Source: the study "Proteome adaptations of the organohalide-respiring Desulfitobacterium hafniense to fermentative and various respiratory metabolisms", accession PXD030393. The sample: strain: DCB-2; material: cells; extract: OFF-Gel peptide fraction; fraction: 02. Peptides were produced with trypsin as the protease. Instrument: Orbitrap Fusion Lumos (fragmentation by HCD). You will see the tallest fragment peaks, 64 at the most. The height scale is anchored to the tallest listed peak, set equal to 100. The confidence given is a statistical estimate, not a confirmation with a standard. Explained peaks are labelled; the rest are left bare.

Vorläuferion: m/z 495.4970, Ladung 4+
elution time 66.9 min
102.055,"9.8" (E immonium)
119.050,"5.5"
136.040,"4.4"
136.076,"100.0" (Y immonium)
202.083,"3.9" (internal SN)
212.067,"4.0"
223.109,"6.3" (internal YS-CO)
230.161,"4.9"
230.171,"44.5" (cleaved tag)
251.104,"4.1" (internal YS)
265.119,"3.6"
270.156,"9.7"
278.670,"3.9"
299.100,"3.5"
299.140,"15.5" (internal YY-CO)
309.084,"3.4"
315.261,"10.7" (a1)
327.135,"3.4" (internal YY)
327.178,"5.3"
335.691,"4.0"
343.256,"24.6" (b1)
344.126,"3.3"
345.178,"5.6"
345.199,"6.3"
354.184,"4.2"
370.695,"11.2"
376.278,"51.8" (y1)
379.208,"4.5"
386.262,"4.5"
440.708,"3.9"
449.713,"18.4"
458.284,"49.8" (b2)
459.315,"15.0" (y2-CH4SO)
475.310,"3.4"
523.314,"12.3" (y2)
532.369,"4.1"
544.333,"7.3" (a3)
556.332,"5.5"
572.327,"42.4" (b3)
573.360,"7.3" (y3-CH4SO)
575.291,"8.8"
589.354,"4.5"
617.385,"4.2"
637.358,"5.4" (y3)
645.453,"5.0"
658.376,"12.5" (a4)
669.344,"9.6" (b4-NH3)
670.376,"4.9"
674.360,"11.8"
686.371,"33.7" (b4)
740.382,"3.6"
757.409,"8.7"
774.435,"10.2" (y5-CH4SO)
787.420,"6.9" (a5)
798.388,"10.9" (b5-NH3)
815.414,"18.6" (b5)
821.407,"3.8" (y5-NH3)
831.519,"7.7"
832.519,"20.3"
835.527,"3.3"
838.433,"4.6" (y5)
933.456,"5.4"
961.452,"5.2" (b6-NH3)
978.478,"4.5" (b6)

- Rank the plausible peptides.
  [+229.1629]-IDNNEYYSNNM[+15.9949]K[+229.1629]
ID confidence: 0.99

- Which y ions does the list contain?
  y1, y2, y3 and y5.